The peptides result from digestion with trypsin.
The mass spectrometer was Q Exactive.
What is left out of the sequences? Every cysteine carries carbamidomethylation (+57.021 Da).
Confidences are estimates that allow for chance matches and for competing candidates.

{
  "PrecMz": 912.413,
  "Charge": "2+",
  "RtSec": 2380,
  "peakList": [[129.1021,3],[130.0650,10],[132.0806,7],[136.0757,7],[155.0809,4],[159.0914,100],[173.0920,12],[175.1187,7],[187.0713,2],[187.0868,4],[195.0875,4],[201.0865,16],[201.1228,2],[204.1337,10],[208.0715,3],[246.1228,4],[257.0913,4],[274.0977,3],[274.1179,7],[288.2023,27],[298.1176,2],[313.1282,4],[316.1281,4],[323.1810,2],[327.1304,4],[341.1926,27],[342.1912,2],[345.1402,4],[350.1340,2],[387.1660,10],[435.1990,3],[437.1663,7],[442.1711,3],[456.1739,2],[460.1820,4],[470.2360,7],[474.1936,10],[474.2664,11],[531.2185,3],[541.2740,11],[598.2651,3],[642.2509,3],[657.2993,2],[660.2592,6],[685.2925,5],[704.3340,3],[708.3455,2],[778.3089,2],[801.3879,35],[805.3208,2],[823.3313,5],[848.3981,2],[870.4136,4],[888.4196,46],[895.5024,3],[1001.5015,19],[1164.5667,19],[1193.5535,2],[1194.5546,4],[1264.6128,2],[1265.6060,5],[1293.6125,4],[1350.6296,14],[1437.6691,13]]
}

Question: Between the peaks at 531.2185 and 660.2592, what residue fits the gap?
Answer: The gap comes to 129.0407. The residue that fits is glutamate (E), residue mass 129.0426.

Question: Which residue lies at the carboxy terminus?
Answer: K, that is, lysine.

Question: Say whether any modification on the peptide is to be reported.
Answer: Modifications to report: none.

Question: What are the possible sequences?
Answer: AEWSGEYISPYAEHGK, 99%

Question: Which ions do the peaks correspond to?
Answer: 159.09 Imm-W | 888.42 y8 | 801.39 y7 | 341.19 y3 | 1164.57 y10 | 1001.50 y9 | 201.09 b2 | 1350.63 y12 | 1437.67 y13 | 173.09 a2 | 541.27 y5 | 387.17 b3 | 204.13 y2 | 474.19 b4 | 470.24 y4 | 274.12 WS internal | 437.17 SGEY internal | 136.08 Imm-Y | 660.26 b6 | 823.33 b7 | 460.18 EWSG internal | 1293.61 y11 | 195.09 HG internal | 246.12 WS-CO internal | 870.41 y8-H2O | 316.13 EW internal | 642.25 b6-H2O | 129.10 y1-H2O | 704.33 y6 | 531.22 b5 | 598.27 PYAEH internal | 350.13 GEY internal | 805.32 b7-H2O | 201.12 IS internal | 187.07 GE internal | 298.12 EW-H2O internal | 323.18 y3-H2O

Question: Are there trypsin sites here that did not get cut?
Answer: No, none.